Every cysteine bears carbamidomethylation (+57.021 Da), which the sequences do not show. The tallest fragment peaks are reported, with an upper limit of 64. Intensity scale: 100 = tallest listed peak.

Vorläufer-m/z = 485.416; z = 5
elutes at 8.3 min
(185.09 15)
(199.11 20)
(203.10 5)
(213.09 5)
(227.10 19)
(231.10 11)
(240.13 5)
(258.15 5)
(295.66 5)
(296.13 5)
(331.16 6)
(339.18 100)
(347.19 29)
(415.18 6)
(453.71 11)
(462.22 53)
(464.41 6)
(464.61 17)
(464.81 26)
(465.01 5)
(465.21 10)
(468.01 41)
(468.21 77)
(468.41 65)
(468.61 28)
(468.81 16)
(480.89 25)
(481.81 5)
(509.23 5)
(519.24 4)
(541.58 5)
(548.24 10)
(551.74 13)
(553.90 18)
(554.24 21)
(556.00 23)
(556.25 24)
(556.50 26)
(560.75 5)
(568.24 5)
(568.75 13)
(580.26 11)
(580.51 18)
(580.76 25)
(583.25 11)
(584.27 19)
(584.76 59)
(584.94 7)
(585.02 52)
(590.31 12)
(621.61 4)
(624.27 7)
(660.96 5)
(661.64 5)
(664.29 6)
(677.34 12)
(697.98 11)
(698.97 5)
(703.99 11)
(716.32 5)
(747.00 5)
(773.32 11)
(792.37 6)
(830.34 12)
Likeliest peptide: SPEETEKDKNETENDSKDAEK
Confidence: 90%
Could also be: -
Mods: none; Chemical formula: C96H155N27O46; Monoisotopic mass: 2422.0620 Da; Backbone bonds with an ion: 13 of 20; Protein's organism: Homo sapiens; Precursor neutral mass: 2422.044 Da; Residues whose order the peaks leave open: T5-E6, D8-E11, T12-E13, A19-K21
Peak assignments: y6²⁺ (339.18) | y20⁵⁺ 13C (468.21) | y20⁵⁺ 13C2 (468.41) | y4 (462.22) | y20⁵⁺ (468.01) | y3 (347.19) | y20⁵⁺ 13C3 (468.61) | y15³⁺ (584.27) | b2 (185.09) | y10²⁺ (568.75) | y6 (677.34) | y5 (590.31) | y18³⁺ (703.99) | y8²⁺ (453.71) | y11-H2O²⁺ (624.27) | y7 (792.37) | int. DSK (331.16) | y17³⁺ (660.96) | y9-H2O²⁺ (509.23) | y14³⁺ (541.58) | y5²⁺ (295.66) | precursor-H2O⁵⁺ (481.81) | y19³⁺ (747.00) | y2-H2O (258.15) | b3-H2O (296.13)

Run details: This one is from Homo sapiens. Recorded for this sample: strain: K562; treatment: none (nuclear proteome); extract: nuclear extract, FASP digest; method: label-free, SAX fractionation; fraction: SAX pH 4. enzyme=trypsin. Precursors were fragmented using HCD.